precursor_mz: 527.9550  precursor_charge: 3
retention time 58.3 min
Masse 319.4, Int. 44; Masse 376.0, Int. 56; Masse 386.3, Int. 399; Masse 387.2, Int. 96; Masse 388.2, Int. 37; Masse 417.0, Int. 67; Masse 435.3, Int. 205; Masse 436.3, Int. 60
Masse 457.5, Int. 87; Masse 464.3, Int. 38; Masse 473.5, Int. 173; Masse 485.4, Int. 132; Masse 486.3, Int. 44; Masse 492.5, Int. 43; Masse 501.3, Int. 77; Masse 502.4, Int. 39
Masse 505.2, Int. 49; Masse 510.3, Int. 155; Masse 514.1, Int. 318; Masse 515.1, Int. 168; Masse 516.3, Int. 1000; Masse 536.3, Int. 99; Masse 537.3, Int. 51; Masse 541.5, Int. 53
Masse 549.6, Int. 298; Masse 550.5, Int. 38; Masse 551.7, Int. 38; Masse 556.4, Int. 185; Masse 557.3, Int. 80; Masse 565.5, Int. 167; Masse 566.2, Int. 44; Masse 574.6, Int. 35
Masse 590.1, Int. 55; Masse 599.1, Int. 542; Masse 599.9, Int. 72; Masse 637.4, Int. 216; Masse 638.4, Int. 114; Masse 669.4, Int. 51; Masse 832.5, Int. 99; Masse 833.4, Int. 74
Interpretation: TGTQLPYAITTPYR
Match probability: 90%
Error: +14.7 ppm; Cleavages seen: 5 of 13; Observed mass: 1580.843 Da; Order taken from the database: T1-L5, P6-A8, P12-R14
Peak labels: 637.4 [y5] | 435.3 [y3] | 473.5 [b9^2+] | 565.5 [b11-H2O^2+] | 638.4 [y5 13C] | 832.5 [b8] | 536.3 [y4] | 501.3 [b5] | 436.3 [y3 13C] | 541.5 [y9^2+] | 464.3 [b9-H2O^2+] | 574.6 [b11^2+]

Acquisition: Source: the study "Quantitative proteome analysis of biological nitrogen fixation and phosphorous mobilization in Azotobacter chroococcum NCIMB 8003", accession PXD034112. Sample details: organism: Azotobacter chroococcum; strain: NCIMB 8003; material: cells. Cleavage enzyme: trypsin. Instrument and fragmentation method: Orbitrap Fusion, CID. MS2 resolution: low (0.5 m/z tolerance).